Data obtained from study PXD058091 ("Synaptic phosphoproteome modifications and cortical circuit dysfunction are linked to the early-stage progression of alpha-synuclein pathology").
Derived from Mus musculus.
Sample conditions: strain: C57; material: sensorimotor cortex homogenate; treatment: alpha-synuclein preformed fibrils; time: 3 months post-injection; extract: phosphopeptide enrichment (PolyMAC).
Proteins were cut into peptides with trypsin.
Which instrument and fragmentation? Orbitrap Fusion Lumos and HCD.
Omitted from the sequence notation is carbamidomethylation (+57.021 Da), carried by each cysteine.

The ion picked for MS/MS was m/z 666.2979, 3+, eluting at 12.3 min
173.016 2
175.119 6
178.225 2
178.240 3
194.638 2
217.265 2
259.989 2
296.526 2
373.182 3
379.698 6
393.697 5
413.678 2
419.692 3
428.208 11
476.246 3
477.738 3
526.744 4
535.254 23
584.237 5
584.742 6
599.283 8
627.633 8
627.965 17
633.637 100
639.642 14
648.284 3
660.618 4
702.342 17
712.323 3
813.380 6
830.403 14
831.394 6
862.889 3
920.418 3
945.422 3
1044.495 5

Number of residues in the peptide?
Residues: 16.

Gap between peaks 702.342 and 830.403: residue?
The residue mass of glutamine (Q) is 128.059, which matches the gap of 128.061.

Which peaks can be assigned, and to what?
y1: 175.12
y4: 476.25
y6: 702.34
y7: 830.40
y8: 945.42
y9: 1044.50
b3: 373.18
b6(2+): 393.70
b9(2+): 584.24
y7-NH3: 813.38
b7-H3PO4(2+): 428.21
b8-H3PO4(2+): 477.74
b9-H3PO4(2+): 535.25
b10-H3PO4(2+): 599.28
b12-H3PO4(2+): 712.32
b15-H3PO4(2+): 862.89
precursor-H3PO4(3+): 633.64
precursor-NH3(3+): 660.62
b9(2+) iso1: 584.74

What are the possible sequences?
RSERQES[Phospho]VDQPEETAR, probability 98%

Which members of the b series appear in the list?
b3, b6 and b9.